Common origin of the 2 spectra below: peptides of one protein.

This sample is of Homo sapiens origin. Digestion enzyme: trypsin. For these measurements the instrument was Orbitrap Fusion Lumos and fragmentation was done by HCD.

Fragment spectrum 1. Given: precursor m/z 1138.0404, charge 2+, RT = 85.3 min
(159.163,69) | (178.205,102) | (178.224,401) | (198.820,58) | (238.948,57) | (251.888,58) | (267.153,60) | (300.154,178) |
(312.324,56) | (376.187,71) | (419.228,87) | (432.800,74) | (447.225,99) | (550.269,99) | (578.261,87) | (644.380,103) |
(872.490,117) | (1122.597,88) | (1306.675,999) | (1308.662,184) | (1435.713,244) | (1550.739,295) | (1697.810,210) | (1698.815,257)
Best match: ADIFMFDEPSSYLDVK(+114.04)QR - 99%
Peak labels:
  300.154 b3
  376.187 internal-DIF
  419.228 a4
  447.225 b4
  550.269 a5
  578.261 b5
  644.380 y4
  872.490 y6
  1122.597 y8
  1306.675 y10
  1435.713 y11
  1550.739 y12
  1697.810 y13
  1698.815 y13 iso1

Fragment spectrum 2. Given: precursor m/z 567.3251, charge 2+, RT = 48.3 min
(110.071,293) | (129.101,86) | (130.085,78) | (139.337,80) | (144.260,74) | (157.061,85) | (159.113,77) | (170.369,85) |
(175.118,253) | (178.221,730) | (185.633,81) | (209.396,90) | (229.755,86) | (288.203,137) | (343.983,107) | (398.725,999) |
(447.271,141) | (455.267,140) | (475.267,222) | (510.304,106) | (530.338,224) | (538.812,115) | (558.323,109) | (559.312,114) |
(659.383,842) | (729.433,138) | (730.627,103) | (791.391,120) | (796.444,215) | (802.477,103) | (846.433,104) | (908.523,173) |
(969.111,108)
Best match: (-17.03)-QLLHEK(+114.04)IR - 99%
Peak labels:
  110.071 imm(H)
  175.118 y1
  288.203 y2
  398.725 y5++
  447.271 a4
  455.267 y6++
  475.267 b4
  530.338 y3
  558.323 precursor-H2O++
  659.383 y4
  796.444 y5

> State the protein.
ATP-binding cassette sub-family E member 1 (ABCE1, P61221).

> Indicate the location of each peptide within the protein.
ADIFMFDEPSSYLDVKQR (235-252), QLLHEKIR (426-433).

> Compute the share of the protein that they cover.
Covered residues: 26/599 (4%).